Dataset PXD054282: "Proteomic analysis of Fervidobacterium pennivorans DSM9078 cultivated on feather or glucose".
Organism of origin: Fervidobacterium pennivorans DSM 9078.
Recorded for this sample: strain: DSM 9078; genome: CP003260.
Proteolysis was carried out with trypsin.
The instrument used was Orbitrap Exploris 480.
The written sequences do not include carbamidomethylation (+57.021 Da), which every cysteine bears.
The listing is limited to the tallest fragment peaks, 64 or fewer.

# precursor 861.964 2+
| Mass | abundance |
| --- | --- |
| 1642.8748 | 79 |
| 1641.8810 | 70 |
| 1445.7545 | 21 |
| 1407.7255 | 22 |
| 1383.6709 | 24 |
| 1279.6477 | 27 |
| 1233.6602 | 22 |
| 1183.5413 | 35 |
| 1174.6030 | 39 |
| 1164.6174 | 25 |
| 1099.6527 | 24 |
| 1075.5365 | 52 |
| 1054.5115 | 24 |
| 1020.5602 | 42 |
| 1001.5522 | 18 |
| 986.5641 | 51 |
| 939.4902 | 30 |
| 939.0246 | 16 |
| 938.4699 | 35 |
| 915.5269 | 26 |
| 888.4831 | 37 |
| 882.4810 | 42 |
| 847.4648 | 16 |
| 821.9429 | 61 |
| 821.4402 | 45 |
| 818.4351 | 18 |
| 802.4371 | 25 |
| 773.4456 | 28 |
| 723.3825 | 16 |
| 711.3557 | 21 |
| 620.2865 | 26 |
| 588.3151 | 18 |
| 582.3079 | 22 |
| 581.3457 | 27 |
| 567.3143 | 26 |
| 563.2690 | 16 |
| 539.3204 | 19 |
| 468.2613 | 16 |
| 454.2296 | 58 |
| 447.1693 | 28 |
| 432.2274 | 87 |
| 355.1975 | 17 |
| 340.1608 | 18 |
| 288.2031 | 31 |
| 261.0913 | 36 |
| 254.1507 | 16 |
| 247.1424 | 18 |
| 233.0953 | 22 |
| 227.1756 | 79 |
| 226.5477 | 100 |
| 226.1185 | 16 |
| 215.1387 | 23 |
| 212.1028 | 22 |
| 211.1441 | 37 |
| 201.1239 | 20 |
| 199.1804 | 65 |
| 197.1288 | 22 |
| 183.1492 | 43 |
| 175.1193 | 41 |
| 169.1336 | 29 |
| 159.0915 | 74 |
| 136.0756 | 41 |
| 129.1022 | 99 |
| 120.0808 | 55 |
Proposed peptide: IIITVESSFLGMPGMK - almost certain
Modifications: none
Formula: C78H131N17O22S2
Calculated monoisotopic mass: 1721.9096 Da
Intensity explained: 24%
Bond coverage: 8 of 15
Species: Fervidobacterium pennivorans
Neutral mass: 1721.913 Da
Residues whose order the peaks leave open: T4-V5, S7-L10, P13-G14, M15-K16
Matched peaks:
y4	432.2274
y5	563.2690
y6	620.2865
y10	1054.5115
y11	1183.5413
y13	1383.6709
b2	227.1756
b14	1445.7545
y1-H2O	129.1022
a2	199.1804
immonium F	120.0808